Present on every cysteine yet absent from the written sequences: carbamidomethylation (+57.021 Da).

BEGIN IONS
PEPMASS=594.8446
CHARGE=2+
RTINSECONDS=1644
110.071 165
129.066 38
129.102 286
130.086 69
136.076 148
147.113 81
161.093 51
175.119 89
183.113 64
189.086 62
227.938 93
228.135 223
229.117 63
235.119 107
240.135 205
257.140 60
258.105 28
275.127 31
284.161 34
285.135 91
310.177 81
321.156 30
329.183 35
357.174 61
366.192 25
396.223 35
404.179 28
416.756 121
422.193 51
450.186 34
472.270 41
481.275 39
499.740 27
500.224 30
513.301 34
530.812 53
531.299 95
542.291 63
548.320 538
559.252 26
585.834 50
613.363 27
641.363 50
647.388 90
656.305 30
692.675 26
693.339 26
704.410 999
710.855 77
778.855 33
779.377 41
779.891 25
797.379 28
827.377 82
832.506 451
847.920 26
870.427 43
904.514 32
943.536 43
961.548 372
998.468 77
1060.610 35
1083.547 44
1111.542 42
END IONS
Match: GAVEKGVPLYR
Certainty: secure
Not ruled out: none
Calculated monoisotopic mass: 1187.6663 Da; Precursor error: +7.1 ppm; Bond coverage: 7 of 10; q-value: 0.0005; Observed mass: 1187.675 Da; Peptide ends: one end was not made by the enzyme; Stretches of unproven order: G1-A2, P8-Y10
Interpreted peaks: 129.066 [b(2)] | 136.076 [imm Y] | 175.119 [y(1)] | 228.135 [b(3)] | 229.117 [int VE] | 321.156 [y(2)-NH3] | 329.183 [a(4)] | 357.174 [b(4)] | 416.756 [y(7) 2+] | 472.270 [y(8)-H2O 2+] | 481.275 [y(8) 2+] | 530.812 [y(9) 2+] | 531.299 [y(4)-NH3] | 542.291 [b(6)] | 548.320 [y(4)] | 585.834 [parent-H2O 2+] | 613.363 [a(7)] | 641.363 [b(7)] | 647.388 [y(5)] | 704.410 [y(6)] | 832.506 [y(7)] | 943.536 [y(8)-H2O] | 961.548 [y(8)] | 1060.610 [y(9)]

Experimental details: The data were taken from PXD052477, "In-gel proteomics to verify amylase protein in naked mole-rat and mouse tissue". Species in the dataset: Mus musculus and Heterocephalus glaber. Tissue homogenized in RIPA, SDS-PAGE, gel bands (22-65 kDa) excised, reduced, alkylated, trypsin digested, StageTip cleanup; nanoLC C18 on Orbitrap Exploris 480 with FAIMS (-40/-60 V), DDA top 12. Recorded for this sample: extract: in-gel tryptic digest. Peptides were produced with trypsin as the protease. Setup: Orbitrap Exploris 480, HCD.